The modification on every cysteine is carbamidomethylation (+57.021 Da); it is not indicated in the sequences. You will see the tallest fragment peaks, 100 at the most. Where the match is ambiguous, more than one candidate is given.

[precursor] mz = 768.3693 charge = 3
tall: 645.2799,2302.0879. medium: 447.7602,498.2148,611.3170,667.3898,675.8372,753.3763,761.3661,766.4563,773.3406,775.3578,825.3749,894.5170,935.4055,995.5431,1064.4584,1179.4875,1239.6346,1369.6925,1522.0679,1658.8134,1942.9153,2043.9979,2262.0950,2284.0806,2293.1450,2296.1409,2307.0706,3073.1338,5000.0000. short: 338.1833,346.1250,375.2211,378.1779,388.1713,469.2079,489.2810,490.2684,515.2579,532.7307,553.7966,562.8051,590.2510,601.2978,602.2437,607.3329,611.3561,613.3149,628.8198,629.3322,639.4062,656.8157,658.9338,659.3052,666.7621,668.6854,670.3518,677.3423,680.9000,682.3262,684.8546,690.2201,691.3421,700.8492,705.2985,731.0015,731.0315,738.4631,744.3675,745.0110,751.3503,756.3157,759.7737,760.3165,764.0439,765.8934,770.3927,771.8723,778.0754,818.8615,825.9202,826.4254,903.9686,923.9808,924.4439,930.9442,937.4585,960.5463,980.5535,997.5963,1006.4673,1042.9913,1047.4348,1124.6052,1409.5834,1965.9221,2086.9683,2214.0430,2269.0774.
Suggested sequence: TQRPALVQTEDQYQFCYR (confidence 99%)
Modified residues: only the fixed ones; Chemical formula: C100H151N29O32S; Calculated monoisotopic mass: 2302.0801 Da; Error: +2.6 ppm; Explained intensity: 41%; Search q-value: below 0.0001; Precursor neutral mass: 2302.086 Da; Residues the ladder does not order: T1-L6, T9-E10, Q12-Y13, Y17-R18
Assignments:
- 645.2799: y4+
- 773.3406: y5+
- 766.4563: b7+
- 667.3898: b6+
- 1179.4875: y8+
- 1239.6346: b11+
- 498.2148: y3+
- 894.5170: b8+
- 1658.8134: b14+
- 611.3170: b11-H2O++
- 447.7602: b8++
- 1064.4584: y7+
- 675.8372: b12-NH3++
- 338.1833: y2+
- 760.3165: y11-H2O++
- 738.4631: a7+
- 590.2510: y8++
- 1047.4348: y7-NH3+
- 1965.9221: b16+
- 489.2810: b9-H2O++
- 765.8934: b13++
- 1409.5834: y10+
- 562.8051: b10++
- 553.7966: b10-H2O++
- 818.8615: y12++
- 346.1250: internal TED
- 1124.6052: b10+
- 375.2211: b7-NH3++
- 756.3157: y5-NH3+
- 532.7307: y7++
- 705.2985: y10++

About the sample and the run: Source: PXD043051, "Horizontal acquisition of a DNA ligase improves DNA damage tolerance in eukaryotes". The sample was prepared from Adineta vaga. The sample: material: whole animal soluble protein extract. Proteins were proteolysed with trypsin. Instrument for these spectra: timsTOF Pro.